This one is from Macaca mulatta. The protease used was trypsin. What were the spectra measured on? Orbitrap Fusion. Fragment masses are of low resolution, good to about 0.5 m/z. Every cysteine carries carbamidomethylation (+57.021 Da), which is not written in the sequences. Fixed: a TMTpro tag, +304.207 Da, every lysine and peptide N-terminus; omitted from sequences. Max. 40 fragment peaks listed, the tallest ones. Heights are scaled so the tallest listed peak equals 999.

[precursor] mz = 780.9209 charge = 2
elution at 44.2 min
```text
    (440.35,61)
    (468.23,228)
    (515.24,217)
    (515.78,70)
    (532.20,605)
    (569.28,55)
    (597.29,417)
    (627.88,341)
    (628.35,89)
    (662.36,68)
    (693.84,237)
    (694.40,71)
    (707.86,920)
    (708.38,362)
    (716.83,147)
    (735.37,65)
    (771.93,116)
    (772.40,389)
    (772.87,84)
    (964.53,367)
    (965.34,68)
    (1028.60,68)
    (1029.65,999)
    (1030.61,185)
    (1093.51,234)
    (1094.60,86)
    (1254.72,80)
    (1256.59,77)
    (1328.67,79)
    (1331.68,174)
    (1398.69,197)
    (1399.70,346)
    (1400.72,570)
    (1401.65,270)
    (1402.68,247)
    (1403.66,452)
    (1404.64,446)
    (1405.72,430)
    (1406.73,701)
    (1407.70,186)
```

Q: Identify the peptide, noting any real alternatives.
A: YEKPQCQ
ID confidence: very strong
Close rivals: none found

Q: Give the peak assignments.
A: 532.20 -> y4, 964.53 -> y5 +K, 1093.51 -> y6 +E, 468.23 -> b1 +Y, 597.29 -> b2 +E, 1029.65 -> b3 +K, 1254.72 -> b5 +PQ, 627.88 -> b5++, 707.86 -> b6++ +C, 515.24 -> y4-NH3, 440.35 -> a1, 569.28 -> a2, 771.93 -> p-H2O++, 965.34 -> y5 isotope, 1030.61 -> b3 isotope, 1094.60 -> y6 isotope

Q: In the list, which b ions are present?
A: b1, b2, b3, b5 and b6.